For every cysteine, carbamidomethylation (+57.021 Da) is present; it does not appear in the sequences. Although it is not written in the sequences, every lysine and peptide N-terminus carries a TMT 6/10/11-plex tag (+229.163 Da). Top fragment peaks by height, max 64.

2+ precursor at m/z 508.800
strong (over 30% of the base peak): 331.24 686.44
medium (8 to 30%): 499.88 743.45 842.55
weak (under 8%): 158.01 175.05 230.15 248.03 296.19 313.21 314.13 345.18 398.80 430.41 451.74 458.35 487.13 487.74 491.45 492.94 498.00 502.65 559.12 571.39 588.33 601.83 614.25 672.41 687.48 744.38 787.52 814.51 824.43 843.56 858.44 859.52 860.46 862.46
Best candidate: DILDGVR
Probability: 99%
Modifications: only the fixed ones
Theoretical neutral mass: 1015.5865 Da
Cleavages seen: 6 of 6
Protein: BRCA1-A complex subunit RAP80 (UIMC1, Q96RL1)
Protein positions: 468-474
Taxon: Homo sapiens
Neutral mass: 1015.585 Da
Peak annotations:
  175.05 y1
  314.13 y3-NH3
  331.24 y3
  345.18 b1
  458.35 b2
  499.88 precursor-H2O²⁺
  571.39 b3
  672.41 y6
  686.44 b4
  687.48 b4+i
  743.45 b5
  744.38 b5+i
  814.51 a6
  842.55 b6
  843.56 b6+i

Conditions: Sample from Homo sapiens. The sample: fraction: 18. Protease used: trypsin. How were the spectra acquired? On Orbitrap Fusion Lumos, using CID. Fragment tolerance: 0.5 m/z.